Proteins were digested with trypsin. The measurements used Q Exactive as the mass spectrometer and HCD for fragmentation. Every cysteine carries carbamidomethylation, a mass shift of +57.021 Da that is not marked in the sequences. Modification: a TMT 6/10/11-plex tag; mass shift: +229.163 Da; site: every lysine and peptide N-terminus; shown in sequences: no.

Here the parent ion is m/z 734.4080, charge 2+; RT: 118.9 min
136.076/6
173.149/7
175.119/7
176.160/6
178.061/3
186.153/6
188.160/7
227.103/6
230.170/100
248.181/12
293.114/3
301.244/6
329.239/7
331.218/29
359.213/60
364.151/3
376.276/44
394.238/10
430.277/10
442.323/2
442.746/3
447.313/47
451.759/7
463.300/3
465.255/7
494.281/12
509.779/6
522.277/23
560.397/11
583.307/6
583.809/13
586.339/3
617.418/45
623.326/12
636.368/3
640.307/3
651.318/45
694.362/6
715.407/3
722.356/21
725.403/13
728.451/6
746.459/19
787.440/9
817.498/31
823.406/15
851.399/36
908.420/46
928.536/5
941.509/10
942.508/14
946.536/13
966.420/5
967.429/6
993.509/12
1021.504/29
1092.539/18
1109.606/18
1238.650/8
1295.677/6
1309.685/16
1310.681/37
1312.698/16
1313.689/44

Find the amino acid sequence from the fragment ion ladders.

Precursor neutral mass is 1466.801 Da (m/z 734.4080, charge state 2+).

y series, C-terminal end first, starting from the mass of water plus a proton (19.018):
y1 376.276: +357.258 = K(+229.16)
y2 447.313: +71.037 = A
y3 560.397: +113.084 = L/I
y4 617.418: +57.021 = G
y5 746.459: +129.041 = E
y6 817.498: +71.039 = A
y7 946.536: +129.038 = E
y8 1109.606: +163.070 = Y
Last y ion to whole peptide (MH+): 358.20 = E with the terminal +229.16

Starting from a proton (1.007), the b series reads from the N-terminus:
b1 359.213: +358.206 = E with the terminal +229.16
b2 522.277: +163.064 = Y
b3 651.318: +129.041 = E
b4 722.356: +71.038 = A
b5 851.399: +129.043 = E
b6 908.420: +57.021 = G
b7 1021.504: +113.084 = L/I
b8 1092.539: +71.035 = A
From the end of the b ladder to the whole peptide (MH+, less water): 357.26 = K(+229.16)

The matched peptide reads EYEAEGIAK and has a calculated mass of 1466.802 Da. The steps do not tell L from I, so the letters chosen there are not shown by the ladders.

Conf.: 99%
Labelled peaks: 230.170 is intact tag; 359.213 is b1; 447.313 is y2; 908.420 is b6; 651.318 is b3; 617.418 is y4; 376.276 is y1; 851.399 is b5; 817.498 is y6; 331.218 is a1; 1021.504 is b7; 522.277 is b2; 722.356 is b4; 746.459 is y5; 1092.539 is b8; 1109.606 is y8; 823.406 is a5; 725.403 is parent-H2O²⁺; 946.536 is y7; 623.326 is a3; 494.281 is a2; 993.509 is a7; 560.397 is y3; 694.362 is a4; 136.076 is imm. Y; 728.451 is y5-H2O; 928.536 is y7-H2O; 293.114 is YE internal; 364.151 is YEA internal